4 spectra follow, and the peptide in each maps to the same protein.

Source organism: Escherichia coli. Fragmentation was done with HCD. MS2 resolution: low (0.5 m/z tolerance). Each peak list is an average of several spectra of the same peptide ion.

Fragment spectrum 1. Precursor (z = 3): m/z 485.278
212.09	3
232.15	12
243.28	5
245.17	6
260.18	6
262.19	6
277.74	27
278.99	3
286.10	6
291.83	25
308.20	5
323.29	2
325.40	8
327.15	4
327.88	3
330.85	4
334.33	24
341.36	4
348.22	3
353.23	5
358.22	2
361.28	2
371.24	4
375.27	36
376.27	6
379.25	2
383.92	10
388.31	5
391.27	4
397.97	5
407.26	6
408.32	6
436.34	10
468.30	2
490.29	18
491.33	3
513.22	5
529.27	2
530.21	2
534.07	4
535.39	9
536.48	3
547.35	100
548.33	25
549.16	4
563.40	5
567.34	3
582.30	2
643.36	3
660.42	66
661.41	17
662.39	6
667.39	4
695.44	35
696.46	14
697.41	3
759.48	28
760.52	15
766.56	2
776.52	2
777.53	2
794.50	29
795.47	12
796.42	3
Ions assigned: y2 262.19 | y3 375.27 | y4 490.29 | y5 547.35 | y6 660.42 | y6^2 330.85 | y7 759.48 | b2 260.18 | b3 388.31 | b5 582.30 | b5^2 291.83 | b6 695.44 | b6^2 348.22 | b7 794.50 | y3-NH3 358.22 | y5-H2O 529.27 | b4-NH3 468.30 | b7-H2O 776.52 | a2 232.15 | y3 isotope 376.27 | y4 isotope 491.33 | y5 isotope 548.33 | y6 isotope 661.41 | b6 isotope 696.46 | y7 isotope 760.52 | b7 isotope 795.47
Interpretation: C[Carbamidomethyl]VKPPIVIGDISR - 0.99

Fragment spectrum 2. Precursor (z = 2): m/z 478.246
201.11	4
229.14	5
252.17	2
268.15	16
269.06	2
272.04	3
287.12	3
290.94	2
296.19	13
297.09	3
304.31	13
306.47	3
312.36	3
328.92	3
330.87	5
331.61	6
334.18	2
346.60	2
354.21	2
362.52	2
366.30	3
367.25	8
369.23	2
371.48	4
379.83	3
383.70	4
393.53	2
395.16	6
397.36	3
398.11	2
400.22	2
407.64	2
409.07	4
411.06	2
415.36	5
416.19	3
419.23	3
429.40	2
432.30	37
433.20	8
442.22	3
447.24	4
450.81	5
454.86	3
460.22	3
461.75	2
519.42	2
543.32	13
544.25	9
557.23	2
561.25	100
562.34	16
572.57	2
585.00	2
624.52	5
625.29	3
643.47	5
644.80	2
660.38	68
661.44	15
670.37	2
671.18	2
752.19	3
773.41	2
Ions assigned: y2 304.31 | y3 432.30 | y4 561.25 | y5 660.38 | y6 773.41 | b3 296.19 | y2-NH3 287.12 | y4-H2O 543.32 | a3 268.15 | a4 367.25 | y3 isotope 433.20 | y4 isotope 562.34 | y5 isotope 661.44
Interpretation: Q[Gln->pyro-Glu]AIVEQER - 0.99

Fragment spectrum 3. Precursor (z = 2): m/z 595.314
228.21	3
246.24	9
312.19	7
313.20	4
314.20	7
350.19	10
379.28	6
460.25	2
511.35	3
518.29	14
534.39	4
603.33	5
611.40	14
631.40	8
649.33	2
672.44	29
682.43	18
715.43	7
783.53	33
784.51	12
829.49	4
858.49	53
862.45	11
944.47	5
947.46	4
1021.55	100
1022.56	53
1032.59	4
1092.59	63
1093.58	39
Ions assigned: y2 246.24 | y6 672.44 | y8 858.49 | y9 1021.55 | y9^2 511.35 | y10 1092.59 | b5 518.29 | b6 631.40 | b9 944.47 | y2-H2O 228.21 | b3-H2O 314.20 | a6 603.33 | y9 isotope 1022.56 | y10 isotope 1093.58
Interpretation: PAYDALQGQVK - 0.99

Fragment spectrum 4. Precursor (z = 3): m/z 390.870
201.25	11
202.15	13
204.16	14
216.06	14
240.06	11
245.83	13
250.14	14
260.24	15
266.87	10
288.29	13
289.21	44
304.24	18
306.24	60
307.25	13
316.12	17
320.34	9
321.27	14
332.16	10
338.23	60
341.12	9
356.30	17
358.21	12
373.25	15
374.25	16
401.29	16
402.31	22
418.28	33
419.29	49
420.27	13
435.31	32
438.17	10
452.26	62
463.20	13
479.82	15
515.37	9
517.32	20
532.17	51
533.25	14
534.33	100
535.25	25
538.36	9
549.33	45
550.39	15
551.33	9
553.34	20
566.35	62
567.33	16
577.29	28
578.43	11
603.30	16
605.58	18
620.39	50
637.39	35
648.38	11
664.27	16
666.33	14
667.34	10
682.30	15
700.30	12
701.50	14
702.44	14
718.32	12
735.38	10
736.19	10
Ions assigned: y2 338.23 | y3 452.26 | y4 566.35 | y5 637.39 | b4 419.29 | b5 534.33 | y4-NH3 549.33 | b4-H2O 401.29 | b4-NH3 402.31 | b4 isotope 420.27 | b5 isotope 535.25 | y4-NH3 isotope 550.39 | y4 isotope 567.33
Interpretation: KGNL[Label:13C(6)]DANNYR - 0.99

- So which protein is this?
  5-methyltetrahydropteroyltriglutamate--homocysteine methyltransferase (metE, P25665).

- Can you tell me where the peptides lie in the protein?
  PAYDALQGQVK (227-237), KGNLDANNYR (449-458), QAIVEQER (467-474), CVKPPIVIGDISR (516-528).

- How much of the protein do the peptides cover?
  Of the 753 residues in the protein, the peptides cover 42, or 6%.